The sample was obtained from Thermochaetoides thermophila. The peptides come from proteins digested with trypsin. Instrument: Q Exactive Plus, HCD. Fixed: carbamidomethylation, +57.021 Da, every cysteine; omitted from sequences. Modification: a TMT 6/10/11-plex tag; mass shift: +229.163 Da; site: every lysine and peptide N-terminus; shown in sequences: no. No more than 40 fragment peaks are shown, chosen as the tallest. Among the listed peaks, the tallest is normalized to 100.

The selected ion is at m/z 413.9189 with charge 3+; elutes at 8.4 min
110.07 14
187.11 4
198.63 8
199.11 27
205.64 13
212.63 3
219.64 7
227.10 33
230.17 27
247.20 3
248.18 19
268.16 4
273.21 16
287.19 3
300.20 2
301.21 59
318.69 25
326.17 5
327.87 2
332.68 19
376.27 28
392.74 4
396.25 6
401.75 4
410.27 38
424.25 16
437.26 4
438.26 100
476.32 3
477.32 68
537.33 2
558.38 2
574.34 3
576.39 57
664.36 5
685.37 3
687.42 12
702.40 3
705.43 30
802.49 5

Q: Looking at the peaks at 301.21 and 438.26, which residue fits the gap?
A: They sit 137.05 apart, and that matches histidine (H) (residue mass 137.06).

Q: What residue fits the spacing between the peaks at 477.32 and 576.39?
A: Difference 99.07, in line with valine (V) (residue mass 99.07).

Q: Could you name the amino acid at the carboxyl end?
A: Lysine (K).

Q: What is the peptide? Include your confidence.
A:
- AHPEVTK, 0.99

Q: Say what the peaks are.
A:
110.07: imm H
199.11: int. PE-CO
219.64: b2++
227.10: int. PE
230.17: cleaved tag
268.16: b3++
273.21: a1+
301.21: b1+
326.17: int. PEV
332.68: b4++
376.27: y1+
392.74: y5-H2O++
401.75: y5++
410.27: a2+
438.26: b2+
477.32: y2+
558.38: y3-H2O+
576.39: y3+
664.36: b4+
687.42: y4-H2O+
705.43: y4+
802.49: y5+

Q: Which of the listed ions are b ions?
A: b1, b2, b3 and b4.

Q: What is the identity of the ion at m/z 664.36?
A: The peak at m/z 664.36 belongs to b4+, i.e. the first 4 residues (AHPE), charge 1+.

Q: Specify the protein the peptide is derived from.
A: Sphingolipid delta(4)-desaturase (CTHT_0063770, G0SEH5, Chaetomium thermophilum), residues 59 to 65.

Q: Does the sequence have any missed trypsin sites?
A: Missed sites: 0.